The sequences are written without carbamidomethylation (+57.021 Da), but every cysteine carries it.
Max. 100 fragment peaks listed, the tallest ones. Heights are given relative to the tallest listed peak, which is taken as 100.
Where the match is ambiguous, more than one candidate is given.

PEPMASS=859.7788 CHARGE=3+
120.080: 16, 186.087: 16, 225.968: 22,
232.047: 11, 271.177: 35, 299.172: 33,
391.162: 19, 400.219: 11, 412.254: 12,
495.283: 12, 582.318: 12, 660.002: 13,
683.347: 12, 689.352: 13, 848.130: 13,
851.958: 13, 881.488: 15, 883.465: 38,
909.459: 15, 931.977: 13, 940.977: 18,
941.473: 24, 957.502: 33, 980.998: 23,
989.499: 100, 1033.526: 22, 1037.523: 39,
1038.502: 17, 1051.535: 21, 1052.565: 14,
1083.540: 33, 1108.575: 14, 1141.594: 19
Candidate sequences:
* GGALLTSPN(deam)GPGYHIM(ox)LPFITTFR | 85%
Theoretical neutral mass: 2576.3097 Da; Precursor error: +1.9 ppm; Share of listed intensity explained: 64%; Cleavages seen: 8 of 23; Order not shown by the fragments: G1-A3, T6-S7, G10-I15, M16-L17, P18-R24
Labelled peaks:
  881.488 y7
  1141.594 y9
  883.465 y15(2+)
  940.977 y16(2+)
  989.499 y17(2+)
  1083.540 y19(2+)
  186.087 b3
  299.172 b4
  412.254 b5
  931.977 y16-18(2+)
  957.502 y17-64(2+)
  980.998 y17-17(2+)
  1051.535 y19-64(2+)
  582.318 b7-18
  271.177 a4
  120.080 imm F
  941.473 y16(2+) 13C

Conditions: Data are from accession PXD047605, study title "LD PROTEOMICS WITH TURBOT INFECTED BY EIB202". Taxonomy: Scophthalmus maximus. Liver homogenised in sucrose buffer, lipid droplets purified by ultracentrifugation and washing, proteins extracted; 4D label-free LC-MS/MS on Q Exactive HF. Sample details: material: liver lipid droplets; time: 48 hours post-injection; treatment: PBS injection (control). The peptides result from digestion with trypsin. Fragmentation: HCD; instrument: Q Exactive HF.